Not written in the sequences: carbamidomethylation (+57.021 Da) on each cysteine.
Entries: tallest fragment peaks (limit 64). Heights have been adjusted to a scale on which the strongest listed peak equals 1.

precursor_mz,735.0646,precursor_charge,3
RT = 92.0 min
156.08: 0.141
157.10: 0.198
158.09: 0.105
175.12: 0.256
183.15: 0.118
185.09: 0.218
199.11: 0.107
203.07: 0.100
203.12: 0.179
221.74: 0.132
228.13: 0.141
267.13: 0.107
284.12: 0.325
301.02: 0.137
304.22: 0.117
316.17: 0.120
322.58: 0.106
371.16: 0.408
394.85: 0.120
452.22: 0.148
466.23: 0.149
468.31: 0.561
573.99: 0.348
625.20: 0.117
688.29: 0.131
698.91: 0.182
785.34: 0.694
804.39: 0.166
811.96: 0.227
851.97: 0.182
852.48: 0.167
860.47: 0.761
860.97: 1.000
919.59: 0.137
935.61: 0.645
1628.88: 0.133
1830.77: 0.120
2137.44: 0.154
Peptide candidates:
1. SPGELPPEQAFDPIALLRPR	90%
Chemical formula: C100H159N27O29
Precursor mass error: -3.5 ppm
Bonds covered: 7 of 19
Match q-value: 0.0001
Observed mass: 2202.172 Da
Order not fixed by the main ion series: S1-P2, G3-E4, P7-E8, Q9-D12, P13-P19
Assigned peaks: 157.10 [a2] | 158.09 [y1-NH3] | 175.12 [y1] | 185.09 [b2] | 284.12 [int(PGE)] | 371.16 [b4] | 452.22 [int(PPEQ)] | 466.23 [b5-H2O] | 468.31 [y8 2+] | 688.29 [int(PEQAFD)] | 698.91 [y12 2+] | 811.96 [y14 2+] | 851.97 [y15-NH3 2+] | 860.47 [y15 2+] | 860.97 [y15 2+ M+1] | 935.61 [y8]

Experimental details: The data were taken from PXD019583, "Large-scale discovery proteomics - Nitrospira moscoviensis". The analysed material came from Nitrospira moscoviensis. Sample conditions: run type: fraction series; strain: M-1; genome: NZ_CP011801.1; material: cells; medium: NOB mineral salts medium with nitrite; setting: membrane bioreactor, steady state; extract: soluble protein fraction, high pH reversed-phase fractionated; fraction: high pH fraction 7. Digestion: trypsin. Data acquired on Q Exactive.